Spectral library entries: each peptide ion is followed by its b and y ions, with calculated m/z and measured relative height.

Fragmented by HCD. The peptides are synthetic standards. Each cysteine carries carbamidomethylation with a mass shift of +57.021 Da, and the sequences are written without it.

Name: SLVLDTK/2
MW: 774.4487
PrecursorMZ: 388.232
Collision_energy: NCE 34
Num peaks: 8
147.113 23 y1
201.123 41 b2
248.160 100 y2
300.192 3 b3
363.187 37 y3
476.271 49 y4
575.340 49 y5
688.424 1 y6

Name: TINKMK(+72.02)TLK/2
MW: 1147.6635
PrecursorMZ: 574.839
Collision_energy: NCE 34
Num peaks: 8
147.113 77 y1
215.139 17 b2
260.197 71 y2
329.182 5 b3
346.704 5 y5++
361.245 73 y3
561.361 98 y4
692.401 100 y5

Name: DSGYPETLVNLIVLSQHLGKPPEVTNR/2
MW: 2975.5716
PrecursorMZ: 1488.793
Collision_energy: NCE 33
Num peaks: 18
175.119 5 y1
489.278 9 y4
649.246 6 b6
715.373 5 y6
812.426 100 y7
940.521 12 y8
997.543 27 y9
1008.073 6 y18++
1110.627 13 y10
1189.573 9 b11
1247.686 12 y11
1277.721 7 y23++
1375.744 7 y12
1431.280 6 y26++
1462.776 17 y13
1575.860 15 y14
1674.929 13 y15
1788.013 7 y16

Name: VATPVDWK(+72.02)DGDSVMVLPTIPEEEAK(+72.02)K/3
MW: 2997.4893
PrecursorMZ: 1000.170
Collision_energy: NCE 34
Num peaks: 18
147.113 9 y1
171.113 16 b2
272.160 19 b3
347.229 14 y2
418.266 12 y3
451.727 7 y7++
672.309 6 b12++
676.351 6 y5
769.388 13 b7
902.447 100 y7
969.504 6 b8
1015.531 9 y8
1116.578 9 y9
1213.631 91 y10
1326.715 18 y11
1343.611 7 b12
1442.680 7 b13
1573.720 9 b14